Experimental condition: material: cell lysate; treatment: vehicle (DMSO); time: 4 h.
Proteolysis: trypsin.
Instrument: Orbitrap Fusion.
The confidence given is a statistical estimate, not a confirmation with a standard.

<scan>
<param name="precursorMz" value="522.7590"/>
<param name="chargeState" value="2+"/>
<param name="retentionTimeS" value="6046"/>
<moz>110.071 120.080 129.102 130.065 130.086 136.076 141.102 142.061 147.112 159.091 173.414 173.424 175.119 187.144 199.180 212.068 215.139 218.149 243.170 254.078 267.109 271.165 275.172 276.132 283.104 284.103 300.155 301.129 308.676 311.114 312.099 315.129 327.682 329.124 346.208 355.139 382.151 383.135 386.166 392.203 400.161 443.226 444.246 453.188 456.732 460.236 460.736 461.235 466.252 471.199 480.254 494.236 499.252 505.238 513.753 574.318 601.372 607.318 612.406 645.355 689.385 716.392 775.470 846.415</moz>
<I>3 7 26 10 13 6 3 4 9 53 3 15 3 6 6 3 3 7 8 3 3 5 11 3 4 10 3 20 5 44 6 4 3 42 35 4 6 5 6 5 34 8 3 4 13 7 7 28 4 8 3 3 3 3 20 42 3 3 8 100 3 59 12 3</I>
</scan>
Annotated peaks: y1 at 147.112, y2 at 218.149, y3 at 275.172, y4 at 346.208, y5 at 461.235, y6 at 574.318, y7 at 645.355, y8 at 716.392, b2 at 329.124, b3 at 400.161, b4 at 471.199, y1-H2O at 129.102, y1-NH3 at 130.086, y5-H2O at 443.226, b2-H2O at 311.114, b2-NH3 at 312.099, b3-H2O at 382.151, b3-NH3 at 383.135, b4-H2O at 453.188, a2 at 301.129, parent-H2O++ at 513.753, AID internal at 300.155, DAGA internal at 315.129, imm(W) at 159.091
Proposed peptides:
  [+27.9949]-NWAAIDAGAK, low
Precursor neutral mass: 1043.503 Da